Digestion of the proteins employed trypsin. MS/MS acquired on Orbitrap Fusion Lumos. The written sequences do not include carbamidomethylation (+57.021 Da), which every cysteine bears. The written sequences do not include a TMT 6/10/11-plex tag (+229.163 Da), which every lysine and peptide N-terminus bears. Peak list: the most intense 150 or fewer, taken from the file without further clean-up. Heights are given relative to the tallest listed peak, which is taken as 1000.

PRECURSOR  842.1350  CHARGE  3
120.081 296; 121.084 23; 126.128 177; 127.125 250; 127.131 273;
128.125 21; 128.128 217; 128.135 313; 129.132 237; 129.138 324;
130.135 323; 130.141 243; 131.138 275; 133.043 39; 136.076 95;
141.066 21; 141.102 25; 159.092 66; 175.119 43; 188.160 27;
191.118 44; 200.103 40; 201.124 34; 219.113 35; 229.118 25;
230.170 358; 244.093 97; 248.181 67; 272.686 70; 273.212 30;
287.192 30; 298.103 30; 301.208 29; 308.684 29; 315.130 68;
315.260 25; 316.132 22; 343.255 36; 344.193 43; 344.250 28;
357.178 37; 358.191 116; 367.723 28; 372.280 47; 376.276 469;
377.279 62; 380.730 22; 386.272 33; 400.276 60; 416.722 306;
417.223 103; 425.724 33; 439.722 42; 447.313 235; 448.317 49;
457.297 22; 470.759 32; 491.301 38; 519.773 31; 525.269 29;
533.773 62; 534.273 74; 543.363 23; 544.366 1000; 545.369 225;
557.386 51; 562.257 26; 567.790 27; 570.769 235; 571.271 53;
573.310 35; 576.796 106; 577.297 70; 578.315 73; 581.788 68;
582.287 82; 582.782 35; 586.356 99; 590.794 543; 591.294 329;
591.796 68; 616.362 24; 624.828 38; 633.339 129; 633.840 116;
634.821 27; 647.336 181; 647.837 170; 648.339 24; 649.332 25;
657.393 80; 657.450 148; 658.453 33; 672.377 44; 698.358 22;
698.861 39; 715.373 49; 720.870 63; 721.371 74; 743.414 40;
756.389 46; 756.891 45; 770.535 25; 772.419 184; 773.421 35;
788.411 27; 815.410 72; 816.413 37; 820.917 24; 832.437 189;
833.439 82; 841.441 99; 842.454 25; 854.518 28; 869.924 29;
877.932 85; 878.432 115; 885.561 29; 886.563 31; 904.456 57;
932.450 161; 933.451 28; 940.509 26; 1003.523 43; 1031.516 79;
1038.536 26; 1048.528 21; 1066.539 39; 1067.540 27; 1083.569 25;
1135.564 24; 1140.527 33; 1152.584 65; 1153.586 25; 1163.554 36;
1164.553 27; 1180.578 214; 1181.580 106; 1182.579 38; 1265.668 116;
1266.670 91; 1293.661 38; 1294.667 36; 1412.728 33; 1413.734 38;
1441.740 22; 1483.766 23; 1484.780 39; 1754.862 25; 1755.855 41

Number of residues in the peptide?
Its length is 18 residues.

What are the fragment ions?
[(376.28, "y1 +K"), (447.31, "y2 +A"), (544.37, "y3 +P"), (272.69, "y3++"), (657.45, "y4 +L"), (770.54, "y5 +L"), (885.56, "y6 +D"), (386.27, "b1 +R"), (616.36, "b3 +TE"), (308.68, "b3++"), (832.44, "b5 +TD"), (416.72, "b5++"), (1066.54, "b7 +FS"), (533.77, "b7++"), (1180.58, "b8 +N"), (590.79, "b8++"), (1293.66, "b9 +L"), (647.34, "b9++"), (720.87, "b10++ +F"), (756.39, "b11++ +A"), (1754.86, "b13 +QD"), (877.93, "b13++"), (815.41, "b5-NH3"), (1048.53, "b7-H2O"), (1163.55, "b8-NH3"), (581.79, "b8-H2O++"), (1038.54, "a7"), (1152.58, "a8"), (1265.67, "a9"), (191.12, "FA-CO internal"), (200.10, "AQ internal"), (201.12, "DL-CO internal"), (219.11, "FA internal"), (229.12, "DL internal"), (244.09, "QD internal"), (315.13, "AQD internal"), (357.18, "QDL internal"), (120.08, "imm(F)"), (230.17, "tag ion"), (126.13, "reporter ion"), (127.13, "reporter ion"), (127.13, "reporter ion"), (128.13, "reporter ion"), (128.13, "reporter ion"), (128.14, "reporter ion"), (129.13, "reporter ion"), (129.14, "reporter ion"), (130.14, "reporter ion"), (130.14, "reporter ion"), (131.14, "reporter ion"), (121.08, "imm(F) iso1"), (316.13, "AQD internal iso1"), (377.28, "y1 iso1"), (417.22, "b5++ iso1"), (448.32, "y2 iso1"), (534.27, "b7++ iso1"), (545.37, "y3 iso1"), (582.29, "b8-H2O++ iso1"), (591.29, "b8++ iso1"), (591.80, "b8++ iso2"), (647.84, "b9++ iso1"), (648.34, "b9++ iso2"), (658.45, "y4 iso1"), (721.37, "b10++ iso1"), (756.89, "b11++ iso1"), (816.41, "b5-NH3 iso1"), (833.44, "b5 iso1"), (878.43, "b13++ iso1"), (886.56, "y6 iso1"), (1067.54, "b7 iso1"), (1153.59, "a8 iso1"), (1164.55, "b8-NH3 iso1"), (1181.58, "b8 iso1"), (1182.58, "b8 iso2"), (1266.67, "a9 iso1"), (1294.67, "b9 iso1"), (1755.86, "b13 iso1")]

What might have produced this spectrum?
{"RTETDFSNLFAQDLLPAK": "99%"}

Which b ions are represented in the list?
b1, b3, b5, b7, b8, b9, b10, b11 and b13.

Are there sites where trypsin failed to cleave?
The peptide has 1, after R1.

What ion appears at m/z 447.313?
The peak at m/z 447.313 is the ion y2, which here means the last 2 residues (AK), charge 1+.

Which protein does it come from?
Glutamate decarboxylase 1 (Gad1, P48318), residues 89 to 106.